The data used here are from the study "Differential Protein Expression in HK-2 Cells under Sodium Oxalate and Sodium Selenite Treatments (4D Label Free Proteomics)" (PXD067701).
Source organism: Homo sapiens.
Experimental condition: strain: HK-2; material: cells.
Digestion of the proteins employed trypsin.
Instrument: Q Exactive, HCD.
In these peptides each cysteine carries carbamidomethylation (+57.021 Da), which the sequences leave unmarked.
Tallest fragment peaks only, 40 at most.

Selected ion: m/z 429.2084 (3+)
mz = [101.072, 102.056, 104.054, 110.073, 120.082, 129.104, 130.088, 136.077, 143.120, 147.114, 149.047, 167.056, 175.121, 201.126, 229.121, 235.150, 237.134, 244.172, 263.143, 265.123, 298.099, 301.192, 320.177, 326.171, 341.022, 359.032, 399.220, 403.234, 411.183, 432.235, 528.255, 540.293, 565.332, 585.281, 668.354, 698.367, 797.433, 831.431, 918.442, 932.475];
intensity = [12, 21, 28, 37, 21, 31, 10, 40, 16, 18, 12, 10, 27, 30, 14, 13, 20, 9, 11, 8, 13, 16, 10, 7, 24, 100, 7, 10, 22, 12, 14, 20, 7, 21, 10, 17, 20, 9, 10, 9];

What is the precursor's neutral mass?
1284.603 Da; that is (m/z − 1.00728) times 3.

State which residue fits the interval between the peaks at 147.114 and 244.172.
The peaks are 97.058 apart, matching proline (P) with residue mass 97.053.

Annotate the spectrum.
147.114: y_1, 244.172: y_2, 301.192: y_3, 432.235: y_4, 918.442: y_8, 528.255: y_9++, 129.104: y_1-H2O, 130.088: y_1-NH3, 102.056: Imm-E, 104.054: Imm-M, 110.073: Imm-H

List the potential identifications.
MVHIDEEMGPK, 99%

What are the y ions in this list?
y1, y2, y3, y4, y8 and y9.